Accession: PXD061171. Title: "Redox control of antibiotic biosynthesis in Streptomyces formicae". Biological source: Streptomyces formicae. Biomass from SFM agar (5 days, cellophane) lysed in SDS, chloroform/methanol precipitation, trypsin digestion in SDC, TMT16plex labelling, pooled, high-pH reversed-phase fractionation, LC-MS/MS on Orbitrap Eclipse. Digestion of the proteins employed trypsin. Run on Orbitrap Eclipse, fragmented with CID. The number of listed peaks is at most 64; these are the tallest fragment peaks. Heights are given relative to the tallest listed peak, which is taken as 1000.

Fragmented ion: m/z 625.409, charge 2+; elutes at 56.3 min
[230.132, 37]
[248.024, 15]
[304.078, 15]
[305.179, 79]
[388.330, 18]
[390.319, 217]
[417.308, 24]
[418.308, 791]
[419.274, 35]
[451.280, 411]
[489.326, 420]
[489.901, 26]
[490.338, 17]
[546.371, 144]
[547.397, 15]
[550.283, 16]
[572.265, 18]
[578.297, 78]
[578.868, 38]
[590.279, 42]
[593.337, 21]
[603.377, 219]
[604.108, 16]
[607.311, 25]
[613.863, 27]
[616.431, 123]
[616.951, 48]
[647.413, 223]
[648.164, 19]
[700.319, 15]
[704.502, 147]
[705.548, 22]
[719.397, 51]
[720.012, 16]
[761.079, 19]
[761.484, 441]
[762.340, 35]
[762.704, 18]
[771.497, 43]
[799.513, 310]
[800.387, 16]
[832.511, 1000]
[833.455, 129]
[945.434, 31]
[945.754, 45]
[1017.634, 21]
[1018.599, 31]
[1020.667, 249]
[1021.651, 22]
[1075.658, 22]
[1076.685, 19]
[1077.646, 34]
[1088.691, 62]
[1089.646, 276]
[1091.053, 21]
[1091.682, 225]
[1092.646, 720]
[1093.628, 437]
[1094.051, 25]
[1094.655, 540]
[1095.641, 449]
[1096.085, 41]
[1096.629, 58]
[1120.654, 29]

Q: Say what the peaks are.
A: 761.484 is y5, 832.511 is y6, 418.308 is b1, 489.326 is b2, 546.371 is b3, 603.377 is b4, 799.513 is b6, 390.319 is a1, 771.497 is a6, 490.338 is b2 M+1

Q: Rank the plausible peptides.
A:
1. [+304.2071]-IAGGPVK[+304.2071] (almost certain)

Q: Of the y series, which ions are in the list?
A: y5 and y6.

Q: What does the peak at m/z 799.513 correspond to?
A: Ion: b6. m/z: 799.513. Corresponds to the first 6 residues (IAGGPV), charge 1+.